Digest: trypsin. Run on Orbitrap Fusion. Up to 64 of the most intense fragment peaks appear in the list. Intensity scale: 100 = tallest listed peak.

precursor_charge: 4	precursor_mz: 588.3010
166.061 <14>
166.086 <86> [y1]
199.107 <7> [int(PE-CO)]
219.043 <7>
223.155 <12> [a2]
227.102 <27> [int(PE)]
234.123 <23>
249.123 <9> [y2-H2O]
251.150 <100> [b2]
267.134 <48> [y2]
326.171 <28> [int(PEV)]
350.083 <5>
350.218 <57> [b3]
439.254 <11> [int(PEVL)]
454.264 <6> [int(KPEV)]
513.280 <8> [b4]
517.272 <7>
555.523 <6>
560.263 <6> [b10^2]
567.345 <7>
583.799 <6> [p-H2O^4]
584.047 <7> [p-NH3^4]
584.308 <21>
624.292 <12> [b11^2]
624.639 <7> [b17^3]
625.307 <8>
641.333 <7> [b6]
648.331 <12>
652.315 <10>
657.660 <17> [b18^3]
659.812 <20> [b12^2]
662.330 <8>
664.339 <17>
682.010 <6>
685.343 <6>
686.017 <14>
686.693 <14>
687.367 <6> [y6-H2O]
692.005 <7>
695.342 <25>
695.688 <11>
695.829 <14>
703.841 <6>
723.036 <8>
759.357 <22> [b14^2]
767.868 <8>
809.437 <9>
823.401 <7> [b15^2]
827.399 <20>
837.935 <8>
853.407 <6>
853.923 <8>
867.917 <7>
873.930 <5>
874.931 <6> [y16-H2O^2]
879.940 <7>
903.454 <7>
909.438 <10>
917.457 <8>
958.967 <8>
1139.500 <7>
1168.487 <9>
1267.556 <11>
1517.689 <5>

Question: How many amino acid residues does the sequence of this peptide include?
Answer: Its length is 21 residues.

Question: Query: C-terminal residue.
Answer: Phenylalanine, F.

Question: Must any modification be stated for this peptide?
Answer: No reportable modification.

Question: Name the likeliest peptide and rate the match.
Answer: LHVYAGPDHEQAAQKPEVLTF [99%]

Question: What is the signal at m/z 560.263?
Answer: m/z: 560.263 | Ion: b10^2 | Description: the first 10 residues (LHVYAGPDHE), charge 2+

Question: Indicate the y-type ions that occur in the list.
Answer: y1 and y2.

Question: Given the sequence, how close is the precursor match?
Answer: Since the calculated m/z is 588.3011, the error works out to -0.2 ppm.

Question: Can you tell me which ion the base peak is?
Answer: The ion at m/z 251.150 is b2, corresponding to the first 2 residues (LH), charge 1+.